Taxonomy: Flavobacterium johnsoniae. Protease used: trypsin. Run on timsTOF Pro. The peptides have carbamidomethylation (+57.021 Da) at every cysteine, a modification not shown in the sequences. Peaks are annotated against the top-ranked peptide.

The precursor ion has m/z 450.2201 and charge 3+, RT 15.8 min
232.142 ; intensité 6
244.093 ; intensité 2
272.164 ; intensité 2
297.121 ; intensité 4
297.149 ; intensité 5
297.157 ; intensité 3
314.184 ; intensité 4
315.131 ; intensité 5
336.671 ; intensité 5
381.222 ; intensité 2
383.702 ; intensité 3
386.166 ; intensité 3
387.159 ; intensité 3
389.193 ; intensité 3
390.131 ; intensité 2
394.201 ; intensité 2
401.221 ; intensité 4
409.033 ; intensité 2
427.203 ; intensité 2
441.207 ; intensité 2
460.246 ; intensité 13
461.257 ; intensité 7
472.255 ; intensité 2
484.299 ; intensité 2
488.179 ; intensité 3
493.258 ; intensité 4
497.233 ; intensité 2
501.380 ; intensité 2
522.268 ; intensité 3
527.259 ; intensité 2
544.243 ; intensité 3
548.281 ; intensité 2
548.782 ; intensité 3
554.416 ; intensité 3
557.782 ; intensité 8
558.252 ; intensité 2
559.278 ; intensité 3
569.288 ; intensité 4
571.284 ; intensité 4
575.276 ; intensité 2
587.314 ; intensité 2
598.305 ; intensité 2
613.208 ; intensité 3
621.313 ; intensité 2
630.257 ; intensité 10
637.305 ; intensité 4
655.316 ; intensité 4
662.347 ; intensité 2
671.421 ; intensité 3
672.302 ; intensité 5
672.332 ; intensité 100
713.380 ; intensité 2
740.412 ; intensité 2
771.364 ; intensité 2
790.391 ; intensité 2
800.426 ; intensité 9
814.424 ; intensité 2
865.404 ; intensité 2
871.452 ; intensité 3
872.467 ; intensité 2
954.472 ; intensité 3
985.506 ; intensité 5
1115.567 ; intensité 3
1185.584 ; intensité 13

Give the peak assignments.
* 672.33 = y6
* 1185.58 = y11
* 460.25 = y4
* 800.43 = y7
* 557.78 = y10^2
* 232.14 = y2
* 336.67 = y6^2
* 985.51 = y9
* 315.13 = internal-AEN
* 314.18 = internal-NAK
* 493.26 = y9^2
* 297.12 = internal-AEN-H2O
* 655.32 = y6-NH3
* 548.78 = y10-H2O^2
* 871.45 = y8
* 386.17 = internal-AENA
* 575.28 = y5
* 244.09 = internal-EN
* 558.25 = y5-NH3

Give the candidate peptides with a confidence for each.
YAENAKPDLDGR (99%)

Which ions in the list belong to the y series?
y2, y4, y5, y6, y7, y8, y9, y10 and y11.

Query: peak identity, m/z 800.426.
The identity of the m/z 800.426 peak is y7: the last 7 residues (KPDLDGR), charge 1+.

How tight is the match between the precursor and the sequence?
Since the calculated m/z is 450.2212, the error works out to -2.5 ppm.